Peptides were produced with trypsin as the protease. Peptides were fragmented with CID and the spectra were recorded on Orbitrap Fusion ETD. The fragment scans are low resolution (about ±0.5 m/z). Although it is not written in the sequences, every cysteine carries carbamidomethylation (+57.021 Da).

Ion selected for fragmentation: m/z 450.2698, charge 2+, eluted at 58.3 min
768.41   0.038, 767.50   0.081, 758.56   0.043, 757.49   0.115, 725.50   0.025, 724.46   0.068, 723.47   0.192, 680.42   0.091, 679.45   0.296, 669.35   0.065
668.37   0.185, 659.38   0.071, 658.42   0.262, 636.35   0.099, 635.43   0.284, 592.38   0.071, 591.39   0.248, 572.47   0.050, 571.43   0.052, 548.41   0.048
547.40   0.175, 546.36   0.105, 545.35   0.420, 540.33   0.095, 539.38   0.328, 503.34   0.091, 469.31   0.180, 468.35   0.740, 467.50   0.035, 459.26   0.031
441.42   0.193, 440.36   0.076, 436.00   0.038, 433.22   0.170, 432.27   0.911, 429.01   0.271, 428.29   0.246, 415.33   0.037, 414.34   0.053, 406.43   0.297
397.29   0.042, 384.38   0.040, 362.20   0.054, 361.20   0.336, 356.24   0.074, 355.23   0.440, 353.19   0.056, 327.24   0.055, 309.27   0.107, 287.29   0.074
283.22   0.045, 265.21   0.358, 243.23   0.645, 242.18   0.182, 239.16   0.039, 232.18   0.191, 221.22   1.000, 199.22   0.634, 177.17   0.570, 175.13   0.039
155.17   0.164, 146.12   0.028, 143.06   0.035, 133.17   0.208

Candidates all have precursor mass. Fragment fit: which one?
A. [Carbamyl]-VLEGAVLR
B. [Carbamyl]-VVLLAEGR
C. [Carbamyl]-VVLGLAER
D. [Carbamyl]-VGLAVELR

B

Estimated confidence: 90%
Fragment ions: 143.06 b1 | 175.13 y1 | 232.18 y2 | 242.18 b2 | 327.24 a3 | 355.23 b3 | 356.24 b3+i | 361.20 y3 | 362.20 y3+i | 432.27 y4 | 433.22 y4+i | 440.36 a4 | 441.42 precursor-H2O^2 | 468.35 b4 | 469.31 b4+i | 539.38 b5 | 540.33 b5+i | 545.35 y5 | 546.36 y5+i | 658.42 y6 | 659.38 y6+i | 668.37 b6 | 669.35 b6+i | 757.49 y7 | 758.56 y7+i